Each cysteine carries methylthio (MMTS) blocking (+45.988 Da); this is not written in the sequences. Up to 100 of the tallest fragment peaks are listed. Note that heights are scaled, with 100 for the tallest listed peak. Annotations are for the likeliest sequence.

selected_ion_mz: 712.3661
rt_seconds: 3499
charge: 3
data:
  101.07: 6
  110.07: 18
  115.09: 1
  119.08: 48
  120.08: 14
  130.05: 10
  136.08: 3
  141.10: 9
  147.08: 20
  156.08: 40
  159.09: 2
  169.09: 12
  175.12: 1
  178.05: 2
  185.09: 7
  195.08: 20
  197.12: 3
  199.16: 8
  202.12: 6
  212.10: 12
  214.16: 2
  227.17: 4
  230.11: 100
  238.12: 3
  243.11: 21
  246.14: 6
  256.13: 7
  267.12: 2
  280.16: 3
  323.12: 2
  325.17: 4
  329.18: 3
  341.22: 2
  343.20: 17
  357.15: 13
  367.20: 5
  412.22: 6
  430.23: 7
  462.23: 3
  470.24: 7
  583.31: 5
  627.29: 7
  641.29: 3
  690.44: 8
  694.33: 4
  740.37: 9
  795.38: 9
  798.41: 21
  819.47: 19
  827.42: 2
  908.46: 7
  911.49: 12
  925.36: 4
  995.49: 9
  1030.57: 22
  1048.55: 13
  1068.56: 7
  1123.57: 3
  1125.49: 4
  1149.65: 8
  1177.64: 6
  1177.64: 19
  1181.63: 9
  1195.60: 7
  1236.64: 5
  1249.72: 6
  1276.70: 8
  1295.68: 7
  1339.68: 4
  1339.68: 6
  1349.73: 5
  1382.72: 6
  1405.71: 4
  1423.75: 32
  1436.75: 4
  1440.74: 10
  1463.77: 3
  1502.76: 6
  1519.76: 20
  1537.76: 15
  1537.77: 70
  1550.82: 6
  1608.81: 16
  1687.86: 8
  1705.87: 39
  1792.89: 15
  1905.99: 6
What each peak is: y1 at 156.08, y2 at 243.11, y3 at 357.15, y4 at 470.24, y5 at 583.31, y7 at 798.41, y8 at 911.49, y9 at 1048.55, y12 at 1339.68, y13 at 1440.74, y14 at 1537.77, y15 at 1608.81, y16 at 1705.87, y17 at 1792.89, y18 at 1905.99, b2 at 230.11, b3 at 343.20, b4 at 430.23, y14-H2O at 1519.76, y16-H2O at 1687.86, b2-H2O at 212.10, b4-H2O at 412.22, a2 at 202.12, int(SP) at 185.09, int(LL) at 227.17, int(SPA-H2O) at 238.12, int(SPA) at 256.13, int(QLS) at 329.18, int(LLN) at 341.22, int(PTGSFH) at 627.29, imm Q at 101.07, imm H at 110.07, imm F at 120.08
Proposed peptide: TQLSPAPTGSFHISQLLNSH
Confidence in the match: 99%
Could also be: n/a
Modified residues: none; Molecular formula: C94H147N27O30; Monoisotopic mass: 2134.0807 Da; Intensity explained: 55%; Source protein: Vitellogenin (EOD39_12989, A0A662YPP2); Position in protein: 815-834; Neutral mass: 2134.076 Da; Order not fixed by the main ion series: T1-Q2, G9-F11, S14-Q15

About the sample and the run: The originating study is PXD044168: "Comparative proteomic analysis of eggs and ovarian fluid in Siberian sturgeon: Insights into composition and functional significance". Species: Acipenser baerii. Digestion enzyme: trypsin. Instrument | Orbitrap Exploris 480.